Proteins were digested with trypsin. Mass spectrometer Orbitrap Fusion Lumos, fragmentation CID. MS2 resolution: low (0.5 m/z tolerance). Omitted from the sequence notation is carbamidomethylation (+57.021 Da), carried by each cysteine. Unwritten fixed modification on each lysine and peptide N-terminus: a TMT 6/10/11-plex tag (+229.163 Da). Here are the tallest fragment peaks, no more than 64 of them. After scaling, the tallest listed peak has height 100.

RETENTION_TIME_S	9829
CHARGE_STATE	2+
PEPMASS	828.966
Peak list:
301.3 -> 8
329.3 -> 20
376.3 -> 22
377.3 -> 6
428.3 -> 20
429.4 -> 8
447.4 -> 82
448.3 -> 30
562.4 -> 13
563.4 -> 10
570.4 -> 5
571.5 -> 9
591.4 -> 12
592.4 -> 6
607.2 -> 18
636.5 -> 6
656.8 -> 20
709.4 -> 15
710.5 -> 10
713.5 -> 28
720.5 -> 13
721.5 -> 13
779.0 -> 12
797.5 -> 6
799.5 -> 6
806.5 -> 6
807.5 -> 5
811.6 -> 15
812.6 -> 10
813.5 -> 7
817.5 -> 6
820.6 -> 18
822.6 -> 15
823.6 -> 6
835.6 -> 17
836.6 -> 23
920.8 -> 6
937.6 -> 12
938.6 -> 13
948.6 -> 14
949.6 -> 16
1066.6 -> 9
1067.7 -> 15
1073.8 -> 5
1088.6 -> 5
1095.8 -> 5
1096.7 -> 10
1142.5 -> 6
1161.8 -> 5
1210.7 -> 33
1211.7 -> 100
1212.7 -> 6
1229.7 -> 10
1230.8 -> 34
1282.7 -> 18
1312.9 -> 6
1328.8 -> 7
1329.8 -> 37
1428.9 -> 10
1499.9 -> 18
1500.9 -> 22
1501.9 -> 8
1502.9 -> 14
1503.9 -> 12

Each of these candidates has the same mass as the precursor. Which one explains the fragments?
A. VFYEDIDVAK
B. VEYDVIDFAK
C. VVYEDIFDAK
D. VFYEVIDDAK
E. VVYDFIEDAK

The answer is C, VVYEDIFDAK. The b and y ion matches total 6 for A, 9 for B, 17 for C, 8 for D and 11 for E.

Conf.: almost certain, 99%
Peak identities: {"1211.7": "y8-H2O", "447.4": "y2", "1210.7": "b8", "448.3": "y2 isotope", "376.3": "y1", "329.3": "b1", "428.3": "b2", "835.6": "b5", "1067.7": "a7", "709.4": "y4", "822.6": "y5", "948.6": "b6", "562.4": "y3", "720.5": "b4", "591.4": "b3", "937.6": "y6", "1229.7": "y8", "1066.6": "y7", "301.3": "a1", "1328.8": "y9", "592.4": "b3 isotope", "823.6": "y5 isotope", "377.3": "y1 isotope", "817.5": "b5-H2O", "1095.8": "b7"}